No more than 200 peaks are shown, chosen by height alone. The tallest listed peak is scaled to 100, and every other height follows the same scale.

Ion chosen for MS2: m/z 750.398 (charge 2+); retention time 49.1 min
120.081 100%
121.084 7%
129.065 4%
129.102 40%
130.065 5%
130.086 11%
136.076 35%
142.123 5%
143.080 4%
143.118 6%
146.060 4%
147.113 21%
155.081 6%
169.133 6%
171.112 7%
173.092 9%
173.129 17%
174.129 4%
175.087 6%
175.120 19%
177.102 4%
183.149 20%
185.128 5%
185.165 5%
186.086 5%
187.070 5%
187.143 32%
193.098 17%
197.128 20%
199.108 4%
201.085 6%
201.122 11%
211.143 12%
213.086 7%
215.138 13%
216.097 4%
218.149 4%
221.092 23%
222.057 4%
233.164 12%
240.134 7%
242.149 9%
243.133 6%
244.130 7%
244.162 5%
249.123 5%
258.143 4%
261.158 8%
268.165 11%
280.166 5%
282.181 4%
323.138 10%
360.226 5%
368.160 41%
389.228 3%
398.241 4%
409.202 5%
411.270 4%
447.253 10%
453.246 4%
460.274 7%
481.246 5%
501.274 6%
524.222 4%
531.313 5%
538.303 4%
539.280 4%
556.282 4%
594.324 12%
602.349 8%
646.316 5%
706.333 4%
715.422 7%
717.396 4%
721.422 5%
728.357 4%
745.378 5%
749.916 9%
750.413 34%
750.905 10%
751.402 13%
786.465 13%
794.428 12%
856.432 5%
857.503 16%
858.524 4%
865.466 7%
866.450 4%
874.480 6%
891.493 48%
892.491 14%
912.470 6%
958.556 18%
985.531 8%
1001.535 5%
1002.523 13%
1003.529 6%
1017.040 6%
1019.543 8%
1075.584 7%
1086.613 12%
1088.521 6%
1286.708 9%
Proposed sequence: GYFIQPTVFSNVK, probability 98%
PTMs: none | Chemical formula: C72H106N16O19 | Intensity explained: 42% | Neutral mass: 1498.781 Da
Peak annotations: 120.08 immonium F | 121.08 immonium F M+1 | 129.10 y1-18 | 130.09 y1-17 | 136.08 immonium Y | 147.11 y1 | 193.10 a2 | 221.09 b2 | 360.23 y3 | 368.16 b3 | 447.25 y4 | 453.25 a4 | 481.25 b4 | 501.27 y9-18^2+ | 594.32 y5 | 646.32 int PTVFSN | 794.43 y7 | 874.48 y8-17 | 891.49 y8 | 892.49 y8 M+1 | 1001.54 y9-18 | 1002.52 y9-17 | 1003.53 y9-17 M+1 | 1019.54 y9
Further peaks fit a co-eluting peptide: LTAEQTAALAAALEK, 2+, precursor 750.92. Ions: 215.14 b2 | 460.27 y4 | 531.31 y5 | 602.35 y6 | 786.47 y8 | 857.50 y9 | 958.56 y10 | 1086.61 y11

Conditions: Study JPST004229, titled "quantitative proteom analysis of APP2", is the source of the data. The sample is from Arabidopsis thaliana. Proteolytic enzyme: trypsin. Note that the data were acquired on Orbitrap Exploris 480 with HCD fragmentation.